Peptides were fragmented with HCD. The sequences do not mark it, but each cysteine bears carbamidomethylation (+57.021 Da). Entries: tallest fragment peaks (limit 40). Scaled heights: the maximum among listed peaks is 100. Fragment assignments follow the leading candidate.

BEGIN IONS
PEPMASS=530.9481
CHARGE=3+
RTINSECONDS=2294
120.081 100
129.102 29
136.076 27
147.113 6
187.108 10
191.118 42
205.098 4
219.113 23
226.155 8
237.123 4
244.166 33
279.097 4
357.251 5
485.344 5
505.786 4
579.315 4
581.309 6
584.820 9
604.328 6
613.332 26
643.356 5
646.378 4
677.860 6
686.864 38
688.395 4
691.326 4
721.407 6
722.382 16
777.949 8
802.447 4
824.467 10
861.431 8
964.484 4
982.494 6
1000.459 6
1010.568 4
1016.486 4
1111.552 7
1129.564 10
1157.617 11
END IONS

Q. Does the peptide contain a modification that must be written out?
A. No, there is none to report.

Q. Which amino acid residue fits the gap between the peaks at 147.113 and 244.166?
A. The peaks are 97.053 apart, matching proline (P) with residue mass 97.053.

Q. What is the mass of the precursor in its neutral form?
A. By the relation M = (m/z − 1.00728) × 3, M is 1589.822 Da.

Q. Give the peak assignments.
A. 120.081 -> imm F, 191.118 -> a2, 686.864 -> y13(2+), 244.166 -> y2, 129.102 -> y1-H2O, 613.332 -> y12(2+), 219.113 -> b2, 722.382 -> y14(2+), 824.467 -> y7, 187.108 -> internal SV, 584.820 -> y11(2+), 226.155 -> y2-H2O, 604.328 -> y12-H2O(2+), 147.113 -> y1, 677.860 -> y13-H2O(2+), 485.344 -> y4, 357.251 -> y3, 205.098 -> internal FG, 1010.568 -> y9, 505.786 -> y9(2+)

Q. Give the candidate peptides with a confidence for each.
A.
1. FAFGGTSVSHDKLPK: very high, 99%

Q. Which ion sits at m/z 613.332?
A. The signal at m/z 613.332 corresponds to y12(2+), namely the last 12 residues (GGTSVSHDKLPK), charge 2+.